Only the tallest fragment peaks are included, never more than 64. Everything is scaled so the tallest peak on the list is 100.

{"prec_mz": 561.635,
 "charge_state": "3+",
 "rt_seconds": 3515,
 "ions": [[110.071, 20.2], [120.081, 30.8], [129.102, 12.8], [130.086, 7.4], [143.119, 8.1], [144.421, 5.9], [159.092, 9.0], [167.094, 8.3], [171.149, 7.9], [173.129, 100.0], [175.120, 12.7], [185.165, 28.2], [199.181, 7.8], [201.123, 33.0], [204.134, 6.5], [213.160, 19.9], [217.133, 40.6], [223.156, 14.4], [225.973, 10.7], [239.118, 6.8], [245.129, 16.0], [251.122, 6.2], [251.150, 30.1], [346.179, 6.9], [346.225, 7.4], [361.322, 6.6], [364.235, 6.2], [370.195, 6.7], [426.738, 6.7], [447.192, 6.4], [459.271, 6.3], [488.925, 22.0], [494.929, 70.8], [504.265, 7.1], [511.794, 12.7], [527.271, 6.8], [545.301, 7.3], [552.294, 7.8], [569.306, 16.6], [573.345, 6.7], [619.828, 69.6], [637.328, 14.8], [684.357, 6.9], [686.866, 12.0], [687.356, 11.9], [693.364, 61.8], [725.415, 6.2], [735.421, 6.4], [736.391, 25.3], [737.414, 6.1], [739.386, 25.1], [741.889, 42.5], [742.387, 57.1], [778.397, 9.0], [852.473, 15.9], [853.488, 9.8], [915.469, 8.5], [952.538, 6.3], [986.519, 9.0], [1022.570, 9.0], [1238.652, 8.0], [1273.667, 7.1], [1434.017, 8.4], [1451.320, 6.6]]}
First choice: SLPFTDAVLH(cam)EIQR
Estimated confidence: 0.90
Monoisotopic mass: 1681.8788 Da | Share of listed intensity explained: 66% | Backbone bonds with an ion: 9 of 13 | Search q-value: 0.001 | Observed mass: 1681.883 Da
Marked peaks:
y1	175.12
y4	545.30
y5	739.39
y5²⁺	370.20
y6	852.47
y6²⁺	426.74
y8	1022.57
y8²⁺	511.79
y9²⁺	569.31
y10	1238.65
y10²⁺	619.83
y11²⁺	693.36
y12²⁺	741.89
y12³⁺	494.93
b2	201.12
y11-H2O²⁺	684.36
a2	173.13
internal VL-CO	185.17
internal VL	213.16
internal PF-CO	217.13
internal PF	245.13
internal PFT	346.18
imm(H)	110.07
imm(F)	120.08
y12²⁺ M+1	742.39

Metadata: The sample was obtained from Scophthalmus maximus. Recorded for this sample: material: liver lipid droplets; time: 48 hours post-injection; treatment: PBS injection (control). Proteolytic enzyme: trypsin. MS/MS on Q Exactive HF, fragmentation by HCD.